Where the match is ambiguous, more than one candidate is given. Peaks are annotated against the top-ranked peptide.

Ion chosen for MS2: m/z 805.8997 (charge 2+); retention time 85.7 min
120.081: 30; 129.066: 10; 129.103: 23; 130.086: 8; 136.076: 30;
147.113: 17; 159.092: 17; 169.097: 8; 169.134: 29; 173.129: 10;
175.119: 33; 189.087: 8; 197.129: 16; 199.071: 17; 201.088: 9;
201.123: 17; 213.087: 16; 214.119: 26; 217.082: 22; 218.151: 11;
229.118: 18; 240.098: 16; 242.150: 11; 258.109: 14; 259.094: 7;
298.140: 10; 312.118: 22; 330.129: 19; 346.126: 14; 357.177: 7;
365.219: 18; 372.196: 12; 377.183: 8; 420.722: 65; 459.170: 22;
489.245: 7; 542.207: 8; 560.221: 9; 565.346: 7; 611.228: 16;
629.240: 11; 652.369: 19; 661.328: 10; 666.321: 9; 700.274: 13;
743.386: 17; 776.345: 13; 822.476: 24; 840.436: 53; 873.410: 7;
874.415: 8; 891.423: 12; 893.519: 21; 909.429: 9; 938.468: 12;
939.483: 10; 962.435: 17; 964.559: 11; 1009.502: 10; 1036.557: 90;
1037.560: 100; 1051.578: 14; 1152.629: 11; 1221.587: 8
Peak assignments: 147.113 (y1+), 218.151 (y2+), 365.219 (y3+), 652.369 (y6+), 822.476 (y8+), 893.519 (y9+), 964.559 (y10+), 1051.578 (y11+), 1152.629 (y12+), 201.088 (b2+), 330.129 (b3+), 459.170 (b4+), 560.221 (b5+), 129.103 (y1-H2O+), 130.086 (y1-NH3+), 201.123 (y2-NH3+), 312.118 (b3-H2O+), 542.207 (b5-H2O+), 629.240 (b6-H2O+), 700.274 (b7-H2O+), 242.150 (int. AGI), 346.126 (int. SEE), 120.081 (immonium F)
Suggested sequence: (ac)-ASEETSAAGISSLFAK (confidence 99%)
PTMs: acetylation on the N-terminus | Formula: C69H111N17O27 | Mass error: +0.8 ppm | Explained intensity: 31% | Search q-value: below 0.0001 | Protein: Uncharacterized protein (Esi_0444_0011, D7G1A8) | Position in protein: 2-17 | Protein's organism: Ectocarpus siliculosus | Observed mass: 1609.785 Da
Looks chimeric with: VNYSTTGSVVEQLPVPPAVWDR, 3+, precursor 805.42. Ions: 175.119 (y1+), 214.119 (b2+), 377.183 (b3+), 743.386 (y6+), 840.436 (y7+), 909.429 (b9+), 1036.557 (y9+)

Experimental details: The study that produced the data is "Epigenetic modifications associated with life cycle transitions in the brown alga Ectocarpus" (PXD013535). Sample species: Ectocarpus siliculosus. Sample conditions: strain: Ec32; material: histones from isolated nuclei; extract: acid-extracted histones, SDS-PAGE gel band, protease digest. Proteolysis was carried out with trypsin. The instrument was Q Exactive HF-X, and the fragmentation method was HCD.